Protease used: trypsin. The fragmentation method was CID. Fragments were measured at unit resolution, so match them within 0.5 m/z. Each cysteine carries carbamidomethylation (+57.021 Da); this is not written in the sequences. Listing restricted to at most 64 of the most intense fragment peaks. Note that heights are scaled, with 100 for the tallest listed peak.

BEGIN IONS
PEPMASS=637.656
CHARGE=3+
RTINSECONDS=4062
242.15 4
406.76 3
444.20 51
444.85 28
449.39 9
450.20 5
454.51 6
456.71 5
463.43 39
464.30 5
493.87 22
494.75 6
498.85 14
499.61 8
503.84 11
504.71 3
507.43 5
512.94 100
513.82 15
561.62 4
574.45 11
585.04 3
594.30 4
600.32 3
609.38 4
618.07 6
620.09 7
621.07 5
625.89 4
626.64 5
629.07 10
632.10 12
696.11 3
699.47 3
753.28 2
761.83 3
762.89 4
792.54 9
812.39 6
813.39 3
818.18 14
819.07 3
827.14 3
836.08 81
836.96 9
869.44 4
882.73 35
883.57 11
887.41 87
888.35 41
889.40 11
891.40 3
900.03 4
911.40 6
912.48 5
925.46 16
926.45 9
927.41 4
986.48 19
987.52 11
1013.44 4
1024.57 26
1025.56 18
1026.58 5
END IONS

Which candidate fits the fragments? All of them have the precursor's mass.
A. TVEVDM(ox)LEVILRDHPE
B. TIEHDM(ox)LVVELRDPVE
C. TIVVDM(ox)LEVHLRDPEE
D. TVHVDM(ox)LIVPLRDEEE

Answer: D

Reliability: very high, 99%
Matched peaks: y7 = 887.41, y7 2+ = 444.20, y8 = 986.48, y8 2+ = 493.87, b6 = 699.47, b7 = 812.39, b8 = 925.46, b8 2+ = 463.43, b9 = 1024.57, b9 2+ = 512.94, b11 2+ = 618.07, b12 2+ = 696.11, b14 2+ = 818.18, b15 2+ = 882.73, y7-H2O = 869.44, b9-H2O 2+ = 503.84, b7 M+1 = 813.39, y7 M+1 = 888.35, b8 M+1 = 926.45, y8 M+1 = 987.52, b9 M+1 = 1025.56